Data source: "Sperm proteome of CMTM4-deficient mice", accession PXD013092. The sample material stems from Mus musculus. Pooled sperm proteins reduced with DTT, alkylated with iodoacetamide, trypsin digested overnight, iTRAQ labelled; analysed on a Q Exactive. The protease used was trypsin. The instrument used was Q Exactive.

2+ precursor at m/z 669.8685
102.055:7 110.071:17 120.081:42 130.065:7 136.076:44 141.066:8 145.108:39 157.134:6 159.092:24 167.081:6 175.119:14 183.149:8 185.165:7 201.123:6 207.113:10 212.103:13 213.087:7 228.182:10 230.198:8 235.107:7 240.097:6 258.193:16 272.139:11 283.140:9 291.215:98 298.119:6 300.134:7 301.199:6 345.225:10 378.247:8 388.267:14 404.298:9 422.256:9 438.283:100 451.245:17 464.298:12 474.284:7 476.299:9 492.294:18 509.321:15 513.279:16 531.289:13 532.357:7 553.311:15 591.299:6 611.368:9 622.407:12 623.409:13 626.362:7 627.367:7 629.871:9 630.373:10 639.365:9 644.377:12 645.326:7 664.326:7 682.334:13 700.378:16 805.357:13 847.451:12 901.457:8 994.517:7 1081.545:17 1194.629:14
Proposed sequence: (itraq4)-LSFFFDFK(itraq4), 0.99
Chemical formula: C63[13C]6H95N11[15N]2O14; Mass error: -2.9 ppm; Matched intensity: 49%; Bond coverage: 7 of 7; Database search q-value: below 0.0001; Protein's organism: Mus musculus; Observed mass: 1337.722 Da
Matched peaks:
102.055 7 none
110.071 17 none
120.081 42 immonium F
130.065 7 none
136.076 44 none
141.066 8 none
145.108 39 intact tag
157.134 6 none
159.092 24 none
167.081 6 none
175.119 14 none
183.149 8 none
185.165 7 none
201.123 6 none
207.113 10 SF-28 internal
212.103 13 none
213.087 7 none
228.182 10 none
230.198 8 a1
235.107 7 SF internal
240.097 6 none
258.193 16 b1
272.139 11 none
283.140 9 none
291.215 98 y1
298.119 6 none
300.134 7 none
301.199 6 none
345.225 10 b2
378.247 8 none
388.267 14 none
404.298 9 none
422.256 9 none
438.283 100 y2
451.245 17 none
464.298 12 a3
474.284 7 b3-18
476.299 9 none
492.294 18 b3
509.321 15 none
513.279 16 none
531.289 13 none
532.357 7 none
553.311 15 y3
591.299 6 none
611.368 9 a4
622.407 12 none
623.409 13 none
626.362 7 none
627.367 7 none
629.871 9 none
630.373 10 none
639.365 9 b4
644.377 12 none
645.326 7 none
664.326 7 none
682.334 13 none
700.378 16 y4
805.357 13 none
847.451 12 y5
901.457 8 b6
994.517 7 y6
1081.545 17 y7
1194.629 14 none